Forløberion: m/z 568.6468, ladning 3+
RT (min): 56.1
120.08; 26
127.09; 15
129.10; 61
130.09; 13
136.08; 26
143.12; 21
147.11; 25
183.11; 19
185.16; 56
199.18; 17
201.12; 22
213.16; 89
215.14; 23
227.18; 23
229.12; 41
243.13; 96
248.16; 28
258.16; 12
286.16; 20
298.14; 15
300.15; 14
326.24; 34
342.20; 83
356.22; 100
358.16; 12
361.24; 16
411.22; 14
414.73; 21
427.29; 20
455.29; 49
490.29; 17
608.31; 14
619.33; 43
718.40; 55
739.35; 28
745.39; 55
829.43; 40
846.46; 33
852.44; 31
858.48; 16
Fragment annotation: y1-H2O at 129.10 | y1-NH3 at 130.09 | y1 at 147.11 | y2 at 248.16 | internal VEQ[+0.9840] at 358.16 | y3 at 361.24 | y7-H2O²⁺ at 414.73 | y4 at 490.29 | y5 at 619.33 | y6 at 718.40 | b7 at 745.39 | y7-NH3 at 829.43 | y7 at 846.46 | b8 at 858.48
Best match: LKLDSMGIQVEQ[+0.9840]LTK, probability 98%
Mods: deamidation on Q12
Molecular formula: C74H130N18O25S
Intensity explained: 32%
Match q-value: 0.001

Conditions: Sample conditions: organism: Metallosphaera javensis and Candidatus Micrarchaeota ARM-1; material: whole cells; treatment: co-culture with symbiont ARM-1. For digestion, trypsin was used. Measured on Orbitrap Exploris 480 (HCD).